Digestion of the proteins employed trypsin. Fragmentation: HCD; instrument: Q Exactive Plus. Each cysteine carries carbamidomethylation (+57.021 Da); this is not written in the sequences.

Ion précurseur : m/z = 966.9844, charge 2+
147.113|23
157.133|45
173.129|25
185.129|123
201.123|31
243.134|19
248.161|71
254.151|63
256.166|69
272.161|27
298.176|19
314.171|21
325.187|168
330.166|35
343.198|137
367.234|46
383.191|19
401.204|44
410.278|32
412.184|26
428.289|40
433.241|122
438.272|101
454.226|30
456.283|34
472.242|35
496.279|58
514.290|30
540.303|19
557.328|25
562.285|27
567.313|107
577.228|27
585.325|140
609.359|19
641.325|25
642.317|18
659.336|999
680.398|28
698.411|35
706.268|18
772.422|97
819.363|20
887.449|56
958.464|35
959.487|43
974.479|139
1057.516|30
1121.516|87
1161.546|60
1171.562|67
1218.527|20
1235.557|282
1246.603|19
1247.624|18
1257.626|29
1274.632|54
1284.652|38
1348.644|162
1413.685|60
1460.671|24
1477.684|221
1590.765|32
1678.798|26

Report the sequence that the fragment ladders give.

The precursor at m/z 966.9844 with charge 2+ has a neutral mass of 1931.954 Da.

The y series goes from the C-terminus, and its starting value is water plus a proton (19.018):
y1 147.113: +128.095 = K
y2 248.161: +101.048 = T
y4 433.241: +185.080 = perhaps A + N, or G + Q (order unknown)
y5 562.285: +129.044 = E
y6 659.336: +97.051 = P
y7 772.422: +113.086 = L/I
y8 887.449: +115.027 = D
y9 974.479: +87.030 = S
y10 1121.516: +147.037 = M(+15.99)
y11 1235.557: +114.041 = N
y12 1348.644: +113.087 = L/I
y13 1477.684: +129.040 = E
y14 1590.765: +113.081 = L/I
The whole peptide (MH+) lies 342.20 above the last y ion, matching perhaps R + W (order unknown)

b series read N-terminus first; origin at a proton (1.007):
b2 185.129: +184.122 = perhaps A + L/I (order unknown)
b3 256.166: +71.037 = A
b4 343.198: +87.032 = S
b5 456.283: +113.085 = L/I
b6 585.325: +129.042 = E
b7 698.411: +113.086 = L/I
b9 959.487: +261.076 = perhaps C(+57.02) + T, or M(+15.99) + N (order unknown)
b11 1161.546: +202.059 = perhaps A + M, or D + S (order unknown)
b12 1274.632: +113.086 = L/I

Together the steps give <184.122>ASLELNM[Oxidation]SDLPE<185.080>TK, with each open stretch written as its mass. Each L may be isoleucine.

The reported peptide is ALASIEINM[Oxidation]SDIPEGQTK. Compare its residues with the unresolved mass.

184.122 = AL (calculated 184.121)
185.080 = GQ (calculated 185.080)
Calculated mass 1931.951 Da; observed 1931.954 Da.

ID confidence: 99%
Annotation: y1 (147.113) | a2 (157.133) | int SI-CO (173.129) | b2 (185.129) | int SI (201.123) | int IE (243.134) | y2 (248.161) | int LAS-H2O (254.151) | b3 (256.166) | int LAS (272.161) | b4-H2O (325.187) | int SIE (330.166) | b4 (343.198) | int ASIE (401.204) | int PEGQ (412.184) | a5 (428.289) | y4 (433.241) | b5-H2O (438.272) | b5 (456.283) | a6 (557.328) | y5 (562.285) | b6-H2O (567.313) | b6 (585.325) | y6-H2O (641.325) | y6 (659.336) | b7-H2O (680.398) | b7 (698.411) | y7 (772.422) | y8 (887.449) | precursor-NH3²⁺ (958.464) | b9 (959.487) | y9 (974.479) | y10-CH4SO (1057.516) | y10 (1121.516) | b11 (1161.546) | y11-CH4SO (1171.562) | y11-NH3 (1218.527) | y11 (1235.557) | b12 (1274.632) | y12-CH4SO (1284.652) | y12 (1348.644) | y13-CH4SO (1413.685) | y13-NH3 (1460.671) | y13 (1477.684) | y14 (1590.765)